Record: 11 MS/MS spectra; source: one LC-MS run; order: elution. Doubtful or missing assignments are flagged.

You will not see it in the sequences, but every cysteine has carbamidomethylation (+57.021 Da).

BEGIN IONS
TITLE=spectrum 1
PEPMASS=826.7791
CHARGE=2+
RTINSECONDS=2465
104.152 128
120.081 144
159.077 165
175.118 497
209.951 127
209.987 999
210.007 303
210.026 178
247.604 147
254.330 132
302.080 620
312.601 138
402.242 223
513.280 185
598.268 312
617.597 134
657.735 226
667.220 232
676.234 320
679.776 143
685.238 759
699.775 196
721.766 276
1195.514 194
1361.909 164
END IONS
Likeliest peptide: no reliable match

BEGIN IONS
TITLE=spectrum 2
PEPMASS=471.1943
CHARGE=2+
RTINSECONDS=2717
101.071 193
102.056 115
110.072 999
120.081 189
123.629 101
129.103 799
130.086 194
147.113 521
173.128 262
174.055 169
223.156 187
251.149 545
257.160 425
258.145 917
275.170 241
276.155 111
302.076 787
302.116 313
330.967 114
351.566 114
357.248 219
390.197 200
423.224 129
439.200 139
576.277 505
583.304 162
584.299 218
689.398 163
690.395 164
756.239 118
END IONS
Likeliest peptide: not identified

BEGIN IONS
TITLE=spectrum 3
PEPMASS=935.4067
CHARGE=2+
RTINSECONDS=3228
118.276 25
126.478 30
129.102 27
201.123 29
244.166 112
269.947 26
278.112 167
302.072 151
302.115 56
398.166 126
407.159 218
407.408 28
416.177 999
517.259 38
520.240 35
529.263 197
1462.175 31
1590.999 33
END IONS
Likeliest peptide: not identified

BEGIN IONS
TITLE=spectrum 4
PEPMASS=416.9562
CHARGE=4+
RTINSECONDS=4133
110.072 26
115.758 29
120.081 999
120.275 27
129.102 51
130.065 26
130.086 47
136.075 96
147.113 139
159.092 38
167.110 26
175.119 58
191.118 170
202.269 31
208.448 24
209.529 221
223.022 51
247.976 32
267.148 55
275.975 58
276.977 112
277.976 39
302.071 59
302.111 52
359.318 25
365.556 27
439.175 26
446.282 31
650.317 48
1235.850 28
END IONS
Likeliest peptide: no peptide assigned

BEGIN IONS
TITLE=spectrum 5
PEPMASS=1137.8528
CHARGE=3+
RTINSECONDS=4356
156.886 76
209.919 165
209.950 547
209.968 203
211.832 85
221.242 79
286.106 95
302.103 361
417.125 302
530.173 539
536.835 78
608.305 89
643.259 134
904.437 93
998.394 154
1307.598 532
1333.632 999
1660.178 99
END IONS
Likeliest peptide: no confident match

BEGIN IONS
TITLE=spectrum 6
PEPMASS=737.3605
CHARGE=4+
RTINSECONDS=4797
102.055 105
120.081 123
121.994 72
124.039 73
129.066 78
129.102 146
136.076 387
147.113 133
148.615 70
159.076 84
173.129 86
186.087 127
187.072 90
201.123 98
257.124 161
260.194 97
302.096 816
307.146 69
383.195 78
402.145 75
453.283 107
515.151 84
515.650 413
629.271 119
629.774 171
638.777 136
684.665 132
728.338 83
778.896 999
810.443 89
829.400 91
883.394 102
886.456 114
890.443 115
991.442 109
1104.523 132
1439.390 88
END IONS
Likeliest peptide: no confident match

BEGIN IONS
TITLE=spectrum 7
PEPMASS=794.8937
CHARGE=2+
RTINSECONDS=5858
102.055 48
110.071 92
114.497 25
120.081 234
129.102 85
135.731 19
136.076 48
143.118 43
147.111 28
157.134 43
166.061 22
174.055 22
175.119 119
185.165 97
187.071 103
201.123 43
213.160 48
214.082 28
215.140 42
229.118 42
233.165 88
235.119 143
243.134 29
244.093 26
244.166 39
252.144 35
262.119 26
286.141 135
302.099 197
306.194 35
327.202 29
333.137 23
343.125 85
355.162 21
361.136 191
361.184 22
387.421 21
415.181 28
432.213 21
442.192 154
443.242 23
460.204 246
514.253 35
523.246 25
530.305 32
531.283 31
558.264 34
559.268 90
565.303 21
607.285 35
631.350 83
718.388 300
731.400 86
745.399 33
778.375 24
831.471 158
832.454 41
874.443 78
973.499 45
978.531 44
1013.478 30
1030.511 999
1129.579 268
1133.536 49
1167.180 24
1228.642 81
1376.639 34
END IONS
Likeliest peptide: SSGEVVPSDLWAWR
Estimated probability: 0.90
Lower-ranked matches: -
Precursor error: +3.0 ppm
Annotation: 102.06 -> immonium E, 175.12 -> y1, 187.07 -> GE internal, 201.12 -> EV-CO internal, 214.08 -> b3-H2O, 229.12 -> EV internal, 286.14 -> GEV internal, 343.13 -> b4-H2O, 361.14 -> b4, 442.19 -> b5-H2O, 460.20 -> b5, 559.27 -> b6, 731.40 -> y5, 1013.48 -> y8-NH3, 1030.51 -> y8, 1129.58 -> y9, 1228.64 -> y10

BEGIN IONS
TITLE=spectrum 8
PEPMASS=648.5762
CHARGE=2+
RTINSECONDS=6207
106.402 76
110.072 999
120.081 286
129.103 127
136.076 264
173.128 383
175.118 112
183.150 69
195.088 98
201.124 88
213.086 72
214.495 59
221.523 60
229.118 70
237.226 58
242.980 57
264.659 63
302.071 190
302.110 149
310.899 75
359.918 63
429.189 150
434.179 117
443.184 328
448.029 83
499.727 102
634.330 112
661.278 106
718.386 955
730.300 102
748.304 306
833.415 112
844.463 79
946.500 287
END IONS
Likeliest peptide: unassigned

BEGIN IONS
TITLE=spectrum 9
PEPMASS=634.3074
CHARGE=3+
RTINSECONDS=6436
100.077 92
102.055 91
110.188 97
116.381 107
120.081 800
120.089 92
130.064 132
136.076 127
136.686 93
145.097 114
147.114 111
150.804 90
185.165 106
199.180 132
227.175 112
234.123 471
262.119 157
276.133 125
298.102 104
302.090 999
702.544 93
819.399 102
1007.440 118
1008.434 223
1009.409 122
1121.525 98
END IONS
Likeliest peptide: not identified

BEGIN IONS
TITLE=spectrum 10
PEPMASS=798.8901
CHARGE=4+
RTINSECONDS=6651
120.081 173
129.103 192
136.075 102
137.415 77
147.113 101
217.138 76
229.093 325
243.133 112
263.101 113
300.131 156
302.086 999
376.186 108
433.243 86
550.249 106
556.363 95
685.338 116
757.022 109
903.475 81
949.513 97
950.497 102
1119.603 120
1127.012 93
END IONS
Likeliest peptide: none found

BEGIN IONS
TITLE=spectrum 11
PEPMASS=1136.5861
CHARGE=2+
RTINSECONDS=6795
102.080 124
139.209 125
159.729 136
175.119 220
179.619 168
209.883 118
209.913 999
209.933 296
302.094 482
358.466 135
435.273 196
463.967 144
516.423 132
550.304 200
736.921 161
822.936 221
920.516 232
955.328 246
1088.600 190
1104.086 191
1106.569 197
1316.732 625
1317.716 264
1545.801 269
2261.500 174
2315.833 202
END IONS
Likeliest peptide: not identified

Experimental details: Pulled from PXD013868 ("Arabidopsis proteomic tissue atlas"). The sample under study is from Arabidopsis thaliana. Sample details: strain: Columbia-0; genotype: wild type. Proteolysis: trypsin. For these measurements the instrument was Q Exactive HF and fragmentation was done by HCD.